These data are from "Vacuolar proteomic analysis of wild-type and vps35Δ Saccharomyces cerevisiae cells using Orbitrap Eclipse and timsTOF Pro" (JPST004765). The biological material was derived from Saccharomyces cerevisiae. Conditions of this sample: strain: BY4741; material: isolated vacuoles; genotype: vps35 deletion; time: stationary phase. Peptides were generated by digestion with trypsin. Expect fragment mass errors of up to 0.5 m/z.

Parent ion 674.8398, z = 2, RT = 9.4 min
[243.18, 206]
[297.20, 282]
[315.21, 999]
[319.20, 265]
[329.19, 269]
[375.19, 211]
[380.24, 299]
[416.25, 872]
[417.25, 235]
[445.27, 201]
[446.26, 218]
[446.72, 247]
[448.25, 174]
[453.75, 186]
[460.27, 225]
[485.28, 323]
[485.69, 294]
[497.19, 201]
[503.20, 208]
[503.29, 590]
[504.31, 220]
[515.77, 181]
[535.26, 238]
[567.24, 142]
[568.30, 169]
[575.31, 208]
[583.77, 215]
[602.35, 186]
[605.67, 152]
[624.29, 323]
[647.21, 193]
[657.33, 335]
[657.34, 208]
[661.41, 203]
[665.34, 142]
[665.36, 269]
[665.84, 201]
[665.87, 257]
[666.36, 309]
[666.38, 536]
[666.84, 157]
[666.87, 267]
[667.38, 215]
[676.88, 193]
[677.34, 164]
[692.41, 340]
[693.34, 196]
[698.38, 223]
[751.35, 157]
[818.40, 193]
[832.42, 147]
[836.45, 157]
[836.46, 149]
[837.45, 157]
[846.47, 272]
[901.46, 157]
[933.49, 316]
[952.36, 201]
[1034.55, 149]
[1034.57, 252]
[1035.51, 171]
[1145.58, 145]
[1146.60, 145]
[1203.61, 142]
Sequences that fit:
#1 KADPTYGISPN[Deamidated]GK: 95%
PTMs: deamidation on N11 | Error: -1.5 ppm | Share of listed intensity explained: 36% | Bonds covered: 7 of 12 | Protein match: DER1-like family member protein 1 (DFM1, Q12743) | Residues: 231-243 | Neutral mass: 1347.665 Da | Stretches of unproven order: K1-A2, P4-T5, Y6-I8, G12-K13
Fragment assignments:
[243.18, 206] [n/a]
[297.20, 282] [b3-H2O+]
[315.21, 999] [b3+]
[319.20, 265] [y3+]
[329.19, 269] [n/a]
[375.19, 211] [n/a]
[380.24, 299] [n/a]
[416.25, 872] [y4+]
[417.25, 235] [y4+ isotope]
[445.27, 201] [n/a]
[446.26, 218] [n/a]
[446.72, 247] [n/a]
[448.25, 174] [n/a]
[453.75, 186] [n/a]
[460.27, 225] [n/a]
[485.28, 323] [a5+ or y5-H2O+]
[485.69, 294] [n/a]
[497.19, 201] [n/a]
[503.20, 208] [n/a]
[503.29, 590] [y5+]
[504.31, 220] [y5+ isotope]
[515.77, 181] [n/a]
[535.26, 238] [n/a]
[567.24, 142] [n/a]
[568.30, 169] [n/a]
[575.31, 208] [y11++]
[583.77, 215] [n/a]
[602.35, 186] [n/a]
[605.67, 152] [n/a]
[624.29, 323] [n/a]
[647.21, 193] [n/a]
[657.33, 335] [n/a]
[657.34, 208] [n/a]
[661.41, 203] [n/a]
[665.34, 142] [n/a]
[665.36, 269] [n/a]
[665.84, 201] [n/a]
[665.87, 257] [prec-H2O++]
[666.36, 309] [n/a]
[666.38, 536] [n/a]
[666.84, 157] [n/a]
[666.87, 267] [n/a]
[667.38, 215] [n/a]
[676.88, 193] [n/a]
[677.34, 164] [n/a]
[692.41, 340] [n/a]
[693.34, 196] [n/a]
[698.38, 223] [n/a]
[751.35, 157] [n/a]
[818.40, 193] [n/a]
[832.42, 147] [n/a]
[836.45, 157] [y8+]
[836.46, 149] [n/a]
[837.45, 157] [n/a]
[846.47, 272] [b8+]
[901.46, 157] [n/a]
[933.49, 316] [b9+]
[952.36, 201] [n/a]
[1034.55, 149] [n/a]
[1034.57, 252] [y10+]
[1035.51, 171] [y10+ isotope]
[1145.58, 145] [b11+]
[1146.60, 145] [n/a]
[1203.61, 142] [y12-NH3+]